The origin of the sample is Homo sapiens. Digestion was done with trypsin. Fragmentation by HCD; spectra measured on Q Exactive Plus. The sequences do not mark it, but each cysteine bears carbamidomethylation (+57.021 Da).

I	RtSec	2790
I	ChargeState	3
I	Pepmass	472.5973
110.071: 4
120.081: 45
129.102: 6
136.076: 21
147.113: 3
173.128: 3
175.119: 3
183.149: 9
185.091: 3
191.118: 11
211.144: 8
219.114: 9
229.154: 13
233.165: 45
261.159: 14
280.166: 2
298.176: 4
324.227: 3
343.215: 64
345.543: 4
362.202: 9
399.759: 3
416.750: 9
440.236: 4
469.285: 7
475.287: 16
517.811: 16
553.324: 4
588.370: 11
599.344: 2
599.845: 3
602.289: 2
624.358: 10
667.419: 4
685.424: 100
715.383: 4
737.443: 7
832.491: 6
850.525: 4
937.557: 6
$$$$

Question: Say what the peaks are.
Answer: 175.119 = y(1) +R, 440.236 = y(3) +HQ, 553.324 = y(4) +I, 624.358 = y(5) +A, 737.443 = y(6) +L, 850.525 = y(7) +L, 937.557 = y(8) +S, 469.285 = y(8) 2+, 517.811 = y(9) 2+ +P, 345.543 = y(9) 3+, 599.344 = y(10) 2+ +Y, 219.114 = b(2) +FA, 191.118 = a(2), 280.166 = internal-PSL-H2O, 298.176 = internal-PSL, 110.071 = immonium H, 120.081 = immonium F, 136.076 = immonium Y, 599.845 = y(10) 2+ isotope

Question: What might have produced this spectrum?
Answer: FAYPSLLAIHQR (99%)